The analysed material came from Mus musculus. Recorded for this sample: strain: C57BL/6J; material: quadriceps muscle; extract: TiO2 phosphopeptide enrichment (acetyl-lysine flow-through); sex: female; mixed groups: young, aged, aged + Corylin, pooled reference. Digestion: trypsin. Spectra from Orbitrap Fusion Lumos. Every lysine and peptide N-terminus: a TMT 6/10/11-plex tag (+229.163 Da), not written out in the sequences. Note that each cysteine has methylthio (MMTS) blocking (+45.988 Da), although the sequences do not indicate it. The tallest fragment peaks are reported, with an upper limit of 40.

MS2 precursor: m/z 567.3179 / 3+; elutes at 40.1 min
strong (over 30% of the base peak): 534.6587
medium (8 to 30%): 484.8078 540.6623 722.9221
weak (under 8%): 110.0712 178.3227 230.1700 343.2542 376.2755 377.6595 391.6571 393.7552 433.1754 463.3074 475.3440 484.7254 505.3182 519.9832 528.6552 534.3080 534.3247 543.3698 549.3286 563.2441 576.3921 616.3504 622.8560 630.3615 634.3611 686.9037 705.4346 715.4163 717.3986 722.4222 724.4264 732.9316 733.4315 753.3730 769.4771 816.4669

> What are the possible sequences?
LTVSRVT[Phospho]EEK
Posterior probability: 99%

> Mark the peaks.
376.2755: y1
505.3182: y2
634.3611: y3
343.2542: b1
543.3698: b3
393.7552: b5 2+
616.3504: y3-H2O
717.3986: y4-H3PO4
816.4669: y5-H3PO4
630.3615: y9-H3PO4 2+
769.4771: b5-NH3
484.8078: b7-H3PO4 2+
549.3286: b8-H3PO4 2+
534.6587: parent-H3PO4 3+
230.1700: intact tag

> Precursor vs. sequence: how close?
The deviation from the calculated m/z of 567.3180 is -0.3 ppm.

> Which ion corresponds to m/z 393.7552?
m/z 393.7552 represents b5 2+, namely the first 5 residues (LTVSR), charge 2+.